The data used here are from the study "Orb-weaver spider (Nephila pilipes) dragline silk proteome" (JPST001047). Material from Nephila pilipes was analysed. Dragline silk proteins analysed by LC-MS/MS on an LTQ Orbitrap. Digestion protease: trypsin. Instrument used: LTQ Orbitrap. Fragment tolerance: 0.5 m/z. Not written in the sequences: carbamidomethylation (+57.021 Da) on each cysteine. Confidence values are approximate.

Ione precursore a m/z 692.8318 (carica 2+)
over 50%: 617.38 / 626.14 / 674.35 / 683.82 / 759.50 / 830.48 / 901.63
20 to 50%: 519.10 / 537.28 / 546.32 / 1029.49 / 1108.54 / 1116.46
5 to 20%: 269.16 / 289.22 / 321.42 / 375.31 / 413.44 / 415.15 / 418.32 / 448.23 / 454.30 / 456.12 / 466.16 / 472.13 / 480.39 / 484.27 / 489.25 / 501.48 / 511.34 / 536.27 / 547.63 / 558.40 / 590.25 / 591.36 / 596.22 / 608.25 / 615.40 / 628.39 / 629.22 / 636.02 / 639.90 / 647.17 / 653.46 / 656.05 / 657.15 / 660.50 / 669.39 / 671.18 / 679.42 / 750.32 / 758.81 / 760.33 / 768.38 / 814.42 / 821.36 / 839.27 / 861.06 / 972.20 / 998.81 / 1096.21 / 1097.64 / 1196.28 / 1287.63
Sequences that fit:
1) PGGGSGAAAAAAGAEGGR [99%]
Modifications: none; Elemental formula: C54H89N21O22; Cleavages seen: 11 of 17; Source protein: Major ampullate spidroin 3B variant 1 (MaSp3B1, A0A8X6QY90); Order not fixed by the main ion series: G6-A7, G16-R18
Peak assignments: 289.22 y3 | 418.32 y4 | 489.25 y5 | 546.32 y6 | 617.38 y7 | 759.50 y9 | 830.48 y10 | 901.63 y11 | 1029.49 y13 | 1116.46 y14 | 1287.63 y17 | 269.16 b4 | 484.27 b7 | 626.14 b9 | 768.38 b11 | 466.16 b7-H2O | 537.28 b8-H2O | 608.25 b9-H2O | 679.42 b10-H2O | 750.32 b11-H2O | 821.36 b12-H2O | 669.39 a10 | 683.82 parent-H2O++ | 760.33 y9 isotope